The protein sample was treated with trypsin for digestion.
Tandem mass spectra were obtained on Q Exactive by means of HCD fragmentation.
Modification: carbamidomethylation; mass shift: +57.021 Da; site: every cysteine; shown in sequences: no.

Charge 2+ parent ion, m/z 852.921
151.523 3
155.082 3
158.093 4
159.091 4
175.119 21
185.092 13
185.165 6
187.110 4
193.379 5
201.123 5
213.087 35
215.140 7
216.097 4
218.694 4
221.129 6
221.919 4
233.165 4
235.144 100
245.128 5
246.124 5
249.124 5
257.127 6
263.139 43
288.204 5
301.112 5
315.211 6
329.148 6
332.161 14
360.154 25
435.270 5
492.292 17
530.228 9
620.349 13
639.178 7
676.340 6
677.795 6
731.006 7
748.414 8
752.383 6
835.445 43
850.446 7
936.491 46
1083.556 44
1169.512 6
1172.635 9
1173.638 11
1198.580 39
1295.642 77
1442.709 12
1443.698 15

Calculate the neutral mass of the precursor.
The calculation (m/z − 1.00728) × 2 returns 1703.827 Da.

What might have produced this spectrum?
YVFPDFTSQQGFLR [99%]

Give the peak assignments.
158.09,y1-NH3+
175.12,y1+
185.09,internal PD-CO
213.09,internal PD
216.10,internal SQ
221.13,internal FT-CO
235.14,a2+
245.13,b2-H2O+
249.12,internal FT
257.13,internal QQ
263.14,b2+
288.20,y2+
360.15,internal FPD
435.27,y3+
492.29,y4+
620.35,y5+
748.41,y6+
835.45,y7+
936.49,y8+
1083.56,y9+
1198.58,y10+
1295.64,y11+
1442.71,y12+

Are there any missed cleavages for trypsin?
Missed sites: 0.